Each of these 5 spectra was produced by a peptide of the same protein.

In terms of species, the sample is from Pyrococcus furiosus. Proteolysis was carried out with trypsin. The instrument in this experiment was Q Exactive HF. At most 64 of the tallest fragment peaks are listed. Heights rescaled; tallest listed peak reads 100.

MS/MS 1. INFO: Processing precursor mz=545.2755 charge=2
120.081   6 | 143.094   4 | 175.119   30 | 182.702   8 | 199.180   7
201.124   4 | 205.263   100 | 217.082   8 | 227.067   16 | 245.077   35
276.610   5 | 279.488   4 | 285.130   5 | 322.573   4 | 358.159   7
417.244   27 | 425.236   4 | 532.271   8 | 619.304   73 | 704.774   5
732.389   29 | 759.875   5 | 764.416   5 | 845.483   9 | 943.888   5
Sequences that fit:
  EDLISDIER - 99%
Ions assigned: 175.119 -> y1, 201.124 -> internal-IS, 217.082 -> a2, 227.067 -> b2-H2O, 245.077 -> b2, 358.159 -> b3, 417.244 -> y3, 532.271 -> y4, 619.304 -> y5, 732.389 -> y6, 845.483 -> y7

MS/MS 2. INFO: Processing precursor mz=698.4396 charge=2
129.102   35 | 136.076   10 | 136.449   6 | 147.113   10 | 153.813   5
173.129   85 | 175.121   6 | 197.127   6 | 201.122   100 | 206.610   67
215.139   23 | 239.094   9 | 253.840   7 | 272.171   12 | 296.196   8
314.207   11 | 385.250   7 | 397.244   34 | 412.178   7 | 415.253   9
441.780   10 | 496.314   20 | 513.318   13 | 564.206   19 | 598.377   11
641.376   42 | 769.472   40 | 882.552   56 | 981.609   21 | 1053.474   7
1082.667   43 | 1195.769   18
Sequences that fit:
  TVITVLKQAGLPR - 99%
Ions assigned: 173.129 -> a2, 175.121 -> y1, 197.127 -> internal-IT-H2O, 201.122 -> b2, 215.139 -> internal-IT, 272.171 -> y2, 296.196 -> b3-H2O, 314.207 -> b3, 385.250 -> y3, 397.244 -> b4-H2O, 415.253 -> b4, 441.780 -> y8 2+, 496.314 -> b5-H2O, 513.318 -> y5, 598.377 -> y11 2+, 641.376 -> y6, 769.472 -> y7, 882.552 -> y8, 981.609 -> y9, 1082.667 -> y10, 1195.769 -> y11

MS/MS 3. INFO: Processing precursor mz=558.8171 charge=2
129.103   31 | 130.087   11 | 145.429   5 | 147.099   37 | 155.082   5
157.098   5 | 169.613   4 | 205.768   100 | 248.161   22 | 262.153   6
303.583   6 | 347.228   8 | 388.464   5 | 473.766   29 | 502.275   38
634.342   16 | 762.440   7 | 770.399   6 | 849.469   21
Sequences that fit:
  LGPSKATDVTK - 99%
Ions assigned: 129.103 -> y1-H2O, 130.087 -> y1-NH3, 155.082 -> internal-GP, 248.161 -> y2, 347.228 -> y3, 473.766 -> y9 2+, 502.275 -> y10 2+, 634.342 -> y6, 762.440 -> y7, 770.399 -> b8, 849.469 -> y8

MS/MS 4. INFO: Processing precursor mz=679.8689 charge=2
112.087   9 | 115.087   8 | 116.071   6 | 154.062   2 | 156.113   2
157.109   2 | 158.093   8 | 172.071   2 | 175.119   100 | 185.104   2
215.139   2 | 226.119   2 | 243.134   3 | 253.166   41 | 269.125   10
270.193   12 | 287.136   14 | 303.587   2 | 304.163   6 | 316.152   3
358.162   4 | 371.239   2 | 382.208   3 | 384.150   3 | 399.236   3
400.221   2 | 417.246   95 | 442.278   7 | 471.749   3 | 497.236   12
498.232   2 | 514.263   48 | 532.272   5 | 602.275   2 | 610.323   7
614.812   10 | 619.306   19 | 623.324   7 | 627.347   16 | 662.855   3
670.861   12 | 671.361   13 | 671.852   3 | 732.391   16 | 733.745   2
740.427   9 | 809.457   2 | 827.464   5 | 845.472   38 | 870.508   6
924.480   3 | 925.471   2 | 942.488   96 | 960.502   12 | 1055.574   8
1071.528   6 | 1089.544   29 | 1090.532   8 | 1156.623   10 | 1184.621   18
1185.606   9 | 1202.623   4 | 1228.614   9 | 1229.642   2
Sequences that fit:
  IREDLISDIER - 99%
Ions assigned: 112.087 -> imm. R-NH3, 157.109 -> y1-H2O, 158.093 -> y1-NH3, 175.119 -> y1, 215.139 -> internal-IE-CO, 243.134 -> internal-IE, 253.166 -> b2-NH3, 270.193 -> b2, 287.136 -> y2-NH3, 304.163 -> y2, 316.152 -> internal-ISD, 358.162 -> internal-EDL, 371.239 -> a3, 382.208 -> b3-NH3, 399.236 -> b3, 400.221 -> y3-NH3, 417.246 -> y3, 471.749 -> b8 2+, 497.236 -> b4-NH3, 514.263 -> b4, 532.272 -> y4, 602.275 -> y5-NH3, 610.323 -> b5-NH3, 614.812 -> y10-NH3 2+, 619.306 -> y5, 623.324 -> y10 2+, 627.347 -> b5, 670.861 -> precursor-H2O 2+, 671.361 -> precursor-NH3 2+, 732.391 -> y6, 740.427 -> b6, 809.457 -> b7-H2O, 827.464 -> b7, 845.472 -> y7, 924.480 -> b8-H2O, 925.471 -> b8-NH3, 942.488 -> b8, 960.502 -> y8, 1055.574 -> b9, 1071.528 -> y9-H2O, 1089.544 -> y9, 1156.623 -> a10, 1184.621 -> b10, 1228.614 -> y10-NH3

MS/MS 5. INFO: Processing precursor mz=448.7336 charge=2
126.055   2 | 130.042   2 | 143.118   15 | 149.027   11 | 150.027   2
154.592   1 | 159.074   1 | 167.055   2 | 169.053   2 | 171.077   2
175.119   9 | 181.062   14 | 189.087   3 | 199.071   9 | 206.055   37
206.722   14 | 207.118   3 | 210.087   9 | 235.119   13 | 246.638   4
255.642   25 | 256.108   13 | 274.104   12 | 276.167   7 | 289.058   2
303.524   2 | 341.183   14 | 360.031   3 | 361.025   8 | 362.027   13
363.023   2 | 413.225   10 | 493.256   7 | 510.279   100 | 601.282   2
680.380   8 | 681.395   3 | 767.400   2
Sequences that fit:
  ESGIPHTR - 99%
Ions assigned: 175.119 -> y1, 189.087 -> a2, 199.071 -> b2-H2O, 235.119 -> internal-PH, 246.638 -> y4-H2O 2+, 255.642 -> y4 2+, 274.104 -> b3, 276.167 -> y2, 413.225 -> y3, 493.256 -> y4-NH3, 510.279 -> y4, 680.380 -> y6

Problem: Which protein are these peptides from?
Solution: HTH-type sugar sensing transcriptional regulator TrmBL1 (trmBL1, Q8U4G4).

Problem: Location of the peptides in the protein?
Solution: LGPSKATDVTK (29-39), ESGIPHTR (40-47), IREDLISDIER (83-93), EDLISDIER (85-93), TVITVLKQAGLPR (266-278).

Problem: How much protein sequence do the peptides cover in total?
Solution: Covered residues: 43/341 (13%).